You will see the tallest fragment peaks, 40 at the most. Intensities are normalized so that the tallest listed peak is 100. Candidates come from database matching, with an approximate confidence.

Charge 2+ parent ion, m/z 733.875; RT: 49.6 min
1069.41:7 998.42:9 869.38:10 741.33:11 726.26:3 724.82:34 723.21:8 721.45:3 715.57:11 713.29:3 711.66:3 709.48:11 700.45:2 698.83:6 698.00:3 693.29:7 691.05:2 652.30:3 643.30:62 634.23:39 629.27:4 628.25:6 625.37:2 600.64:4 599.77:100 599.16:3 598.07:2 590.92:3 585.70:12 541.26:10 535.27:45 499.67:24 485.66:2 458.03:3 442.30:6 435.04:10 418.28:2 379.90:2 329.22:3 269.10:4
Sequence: (tmtpro)-HVSIQEAESY (very high)
Modified residues: a TMTpro tag on the N-terminus; Calculated mass: 1465.7374 Da; Bonds covered: 9 of 9; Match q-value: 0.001; Protein's organism: Homo sapiens; Observed mass: 1465.735 Da; Specificity: one end was not made by the enzyme; Residues the ladder does not order: none
Marked peaks:
269.10 y2+
598.07 y5+
726.26 y6+
442.30 b1+
541.26 b2+
628.25 b3+
741.33 b4+
869.38 b5+
435.04 b5++
998.42 b6+
499.67 b6++
1069.41 b7+
535.27 b7++
599.77 b8++
643.30 b9++
723.21 b4-H2O+
634.23 b9-H2O++
713.29 a4+
724.82 p-H2O++

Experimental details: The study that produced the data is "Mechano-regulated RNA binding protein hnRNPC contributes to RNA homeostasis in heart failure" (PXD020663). Source species: Homo sapiens. Proteins were subjected to digestion with trypsin. Instrument and fragmentation method: Orbitrap Fusion Lumos, CID. Fragment tolerance: 0.5 m/z.